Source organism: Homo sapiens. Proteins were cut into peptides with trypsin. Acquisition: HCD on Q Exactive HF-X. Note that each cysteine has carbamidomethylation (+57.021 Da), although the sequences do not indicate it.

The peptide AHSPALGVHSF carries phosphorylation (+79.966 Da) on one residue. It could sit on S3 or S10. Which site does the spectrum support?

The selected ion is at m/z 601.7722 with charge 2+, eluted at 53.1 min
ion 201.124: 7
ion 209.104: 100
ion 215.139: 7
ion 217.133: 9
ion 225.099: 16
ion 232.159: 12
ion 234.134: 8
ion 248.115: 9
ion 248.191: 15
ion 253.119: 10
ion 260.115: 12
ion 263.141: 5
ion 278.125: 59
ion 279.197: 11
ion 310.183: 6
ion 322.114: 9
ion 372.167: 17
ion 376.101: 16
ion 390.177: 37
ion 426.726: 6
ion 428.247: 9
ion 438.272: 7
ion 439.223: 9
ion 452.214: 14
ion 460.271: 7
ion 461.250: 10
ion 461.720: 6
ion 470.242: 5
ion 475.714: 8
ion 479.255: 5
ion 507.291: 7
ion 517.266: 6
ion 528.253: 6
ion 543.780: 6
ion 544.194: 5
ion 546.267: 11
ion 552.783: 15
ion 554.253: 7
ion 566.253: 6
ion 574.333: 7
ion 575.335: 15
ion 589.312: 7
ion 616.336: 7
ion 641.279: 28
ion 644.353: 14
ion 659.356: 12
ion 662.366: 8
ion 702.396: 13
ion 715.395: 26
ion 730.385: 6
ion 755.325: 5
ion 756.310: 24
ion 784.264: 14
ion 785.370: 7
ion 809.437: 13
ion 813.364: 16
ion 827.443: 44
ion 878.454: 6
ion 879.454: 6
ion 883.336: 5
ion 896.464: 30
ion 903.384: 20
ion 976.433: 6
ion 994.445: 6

When tested against y3 at 390.177, b8 at 813.364 and y8 at 827.443, the placement at S3 holds and the placement at S10 does not. Site: S3. Peptide: AHS[Phospho]PALGVHSF.

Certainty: almost certain, 99%
Marked peaks: b2 (209.104), internal-HS (225.099), y2 (253.119), b3-H3PO4 (278.125), y3-H2O (372.167), b3 (376.101), y3 (390.177), b9-H3PO4(2+) (426.726), internal-PALGV (438.272), b10-H3PO4(2+) (470.242), b9(2+) (475.714), y10-H3PO4(2+) (517.266), y5-H2O (528.253), b5 (544.194), y5 (546.267), prec-H3PO4(2+) (552.783), y10(2+) (566.253), y6 (659.356), b8-H3PO4 (715.395), y7 (730.385), a8 (785.370), y8-H2O (809.437), b8 (813.364), y8 (827.443), y9-H3PO4 (896.464), y9-H2O (976.433), y9 (994.445)